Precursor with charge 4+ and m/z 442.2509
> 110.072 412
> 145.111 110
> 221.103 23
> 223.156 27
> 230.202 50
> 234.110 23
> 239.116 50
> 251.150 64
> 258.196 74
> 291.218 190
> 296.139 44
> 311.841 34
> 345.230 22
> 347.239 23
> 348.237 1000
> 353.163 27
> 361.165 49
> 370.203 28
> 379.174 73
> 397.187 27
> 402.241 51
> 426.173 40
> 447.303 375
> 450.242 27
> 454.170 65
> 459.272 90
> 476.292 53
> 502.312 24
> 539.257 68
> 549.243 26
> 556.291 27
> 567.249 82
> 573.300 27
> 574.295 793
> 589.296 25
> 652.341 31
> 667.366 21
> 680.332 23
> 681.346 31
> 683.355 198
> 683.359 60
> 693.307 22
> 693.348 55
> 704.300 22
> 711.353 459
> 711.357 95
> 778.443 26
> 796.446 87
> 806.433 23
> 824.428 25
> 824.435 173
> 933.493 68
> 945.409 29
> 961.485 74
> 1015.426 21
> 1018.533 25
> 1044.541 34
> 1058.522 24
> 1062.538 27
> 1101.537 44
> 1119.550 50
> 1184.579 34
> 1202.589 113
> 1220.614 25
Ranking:
#1 (itraq4)-LSGGDHLHTGTVVGK(itraq4), probability 0.99
Elemental formula: C71[13C]6H128N22[15N]2O23; Precursor error: +1.1 ppm; Matched intensity: 73%; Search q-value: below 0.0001; Protein: Ribulose bisphosphate carboxylase large chain 1 (cbbL1, P0C916); Species: Acidithiobacillus ferrooxidans; Observed mass: 1764.974 Da
Assignments:
> 110.072 412 immonium H
> 145.111 110 ?
> 221.103 23 ?
> 223.156 27 int(HL-CO)
> 230.202 50 a1
> 234.110 23 ?
> 239.116 50 ?
> 251.150 64 int(HL)
> 258.196 74 b1
> 291.218 190 y1
> 296.139 44 ?
> 311.841 34 ?
> 345.230 22 b2
> 347.239 23 ?
> 348.237 1000 y2
> 353.163 27 ?
> 361.165 49 ?
> 370.203 28 ?
> 379.174 73 ?
> 397.187 27 ?
> 402.241 51 b3
> 426.173 40 ?
> 447.303 375 y3
> 450.242 27 ?
> 454.170 65 ?
> 459.272 90 b4
> 476.292 53 ?
> 502.312 24 ?
> 539.257 68 ?
> 549.243 26 ?
> 556.291 27 b5-H2O
> 567.249 82 ?
> 573.300 27 ?
> 574.295 793 b5
> 589.296 25 ?
> 652.341 31 ?
> 667.366 21 ?
> 680.332 23 ?
> 681.346 31 ?
> 683.355 198 ?
> 683.359 60 a6
> 693.307 22 ?
> 693.348 55 b6-H2O
> 704.300 22 ?
> 711.353 459 b6
> 711.357 95 ?
> 778.443 26 ?
> 796.446 87 a7
> 806.433 23 b7-H2O
> 824.428 25 ?
> 824.435 173 b7
> 933.493 68 ?
> 945.409 29 ?
> 961.485 74 b8
> 1015.426 21 ?
> 1018.533 25 ?
> 1044.541 34 b9-H2O
> 1058.522 24 ?
> 1062.538 27 b9
> 1101.537 44 b10-H2O
> 1119.550 50 b10
> 1184.579 34 ?
> 1202.589 113 b11-H2O
> 1220.614 25 b11

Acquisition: Sampled organism(s): Acidithiobacillus ferrooxidans ATCC 53993. Cells washed, sonicated; proteins precipitated, reduced (TCEP), alkylated (MMTS), trypsin-digested, iTRAQ 4-plex labelled (114 control, 115 adapted 100 mM CdSO4, 116 75 mM CdSO4 shock), pooled; nanoLC C18 250 min gradient, TripleTOF 5600 IDA. Sample details: strain: ATCC 53993; material: cells; itraq mix: control (114), adapted to 100 mM CdSO4 (115), 60 min shock in 75 mM CdSO4 (116). Protease: trypsin. Which instrument? TripleTOF 5600.